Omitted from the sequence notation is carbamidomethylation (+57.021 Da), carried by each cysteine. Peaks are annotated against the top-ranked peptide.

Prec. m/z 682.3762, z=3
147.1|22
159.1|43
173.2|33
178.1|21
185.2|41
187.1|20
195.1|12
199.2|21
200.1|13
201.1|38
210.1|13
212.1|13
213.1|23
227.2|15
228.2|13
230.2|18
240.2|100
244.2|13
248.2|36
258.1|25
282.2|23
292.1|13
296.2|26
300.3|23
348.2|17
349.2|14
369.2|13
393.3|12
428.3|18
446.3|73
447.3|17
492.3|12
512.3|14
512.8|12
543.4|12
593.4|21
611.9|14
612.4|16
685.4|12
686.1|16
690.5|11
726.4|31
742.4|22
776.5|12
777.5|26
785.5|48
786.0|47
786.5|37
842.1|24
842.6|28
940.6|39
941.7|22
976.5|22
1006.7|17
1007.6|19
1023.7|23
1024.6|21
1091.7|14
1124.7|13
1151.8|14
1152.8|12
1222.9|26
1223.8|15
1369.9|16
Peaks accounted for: 786.0 = b14 2+, 248.2 = y2, 1023.7 = b9, 147.1 = y1, 742.4 = b13 2+, 230.2 = y2-H2O, 686.1 = b12 2+, 393.3 = b3, 512.8 = b9 2+
Possible identities:
1. HRVSQLSSQYLALSNLTK: 0.98
Molecular formula: C89H149N27O28
Calculated mass: 2044.1065 Da
Intensity explained: 14%
Bond coverage: 7 of 17
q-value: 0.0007

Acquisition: Protein digestion was performed with trypsin. Fragmentation technique: HCD. Fragment m/z values are accurate only to about 0.5.